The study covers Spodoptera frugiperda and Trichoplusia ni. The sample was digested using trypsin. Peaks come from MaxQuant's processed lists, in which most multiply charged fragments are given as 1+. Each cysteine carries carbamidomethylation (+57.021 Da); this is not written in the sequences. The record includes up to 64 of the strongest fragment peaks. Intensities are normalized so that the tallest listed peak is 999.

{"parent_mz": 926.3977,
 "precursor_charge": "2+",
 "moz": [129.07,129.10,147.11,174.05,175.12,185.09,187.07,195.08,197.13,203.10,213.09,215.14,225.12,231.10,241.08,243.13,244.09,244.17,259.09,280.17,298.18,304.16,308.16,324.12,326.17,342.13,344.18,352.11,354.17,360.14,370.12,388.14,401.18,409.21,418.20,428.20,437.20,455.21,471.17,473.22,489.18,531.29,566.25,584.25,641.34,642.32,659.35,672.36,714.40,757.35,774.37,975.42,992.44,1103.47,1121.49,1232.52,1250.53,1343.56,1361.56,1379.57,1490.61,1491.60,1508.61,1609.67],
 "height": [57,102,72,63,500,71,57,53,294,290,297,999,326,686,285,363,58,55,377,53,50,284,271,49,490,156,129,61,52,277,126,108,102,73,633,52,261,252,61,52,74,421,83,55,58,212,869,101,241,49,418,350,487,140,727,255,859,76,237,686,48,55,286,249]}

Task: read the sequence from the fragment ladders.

Precursor at m/z 926.3977 and 2+, hence neutral mass 1850.781 Da.

y series, C-terminal residue first, counted from water plus a proton (19.018):
y1 175.12: +156.10 = R
y2 304.16: +129.04 = E
y3 418.20: +114.04 = N
y4 531.29: +113.09 = L/I
y5 659.35: +128.06 = Q
y6 774.37: +115.02 = D
y ion 992.44: +218.07 = perhaps A + M(+15.99), or M + S (order unknown)
y ion 1121.49: +129.05 = E
y ion 1250.53: +129.04 = E
y ion 1379.57: +129.04 = E
y ion 1508.61: +129.04 = E
y ion 1609.67: +101.06 = T
What is left from the last y ion to MH+: 242.12 = perhaps E + L/I, or K + N, or N + Q (order unknown)

b series, read from the N-terminus, beginning at a proton (1.007):
b2 243.13: +242.12 = perhaps E + L/I, or K + N (order unknown)
b3 344.18: +101.05 = T
b4 473.22: +129.04 = E

That gives [242.12]TEEEE[218.07]DQLNER; these steps do not settle the rest. Any L could be I.

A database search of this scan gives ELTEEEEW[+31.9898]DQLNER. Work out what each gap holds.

The gap of 242.12 is EL, calculated 242.127.
The gap of 218.07 is W[+31.9898], calculated 218.069.
Total: 1850.781 Da calculated, 1850.781 Da from the precursor.

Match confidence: fairly high, 90%
Fragment annotation: 175.12 = y1 | 304.16 = y2 | 418.20 = y3 | 531.29 = y4 | 659.35 = y5 | 774.37 = y6 | 992.44 = y7 | 1121.49 = y8 | 1250.53 = y9 | 1379.57 = y10 | 1508.61 = y11 | 1609.67 = y12 | 243.13 = b2 | 344.18 = b3 | 473.22 = b4 | 401.18 = y3-NH3 | 641.34 = y5-H2O | 642.32 = y5-NH3 | 757.35 = y6-NH3 | 975.42 = y7-NH3 | 1103.47 = y8-H2O | 1232.52 = y9-H2O | 1361.56 = y10-H2O | 1490.61 = y11-H2O | 225.12 = b2-H2O | 326.17 = b3-H2O | 455.21 = b4-H2O | 584.25 = b5-H2O | 215.14 = a2 | 203.10 = int TE-CO | 213.09 = int TE-H2O | 231.10 = int TE | 241.08 = int EE-H2O | 244.09 = int DQ | 259.09 = int EE | 342.13 = int TEE-H2O | 360.14 = int TEE | 370.12 = int EEE-H2O | 388.14 = int EEE | 489.18 = int TEEE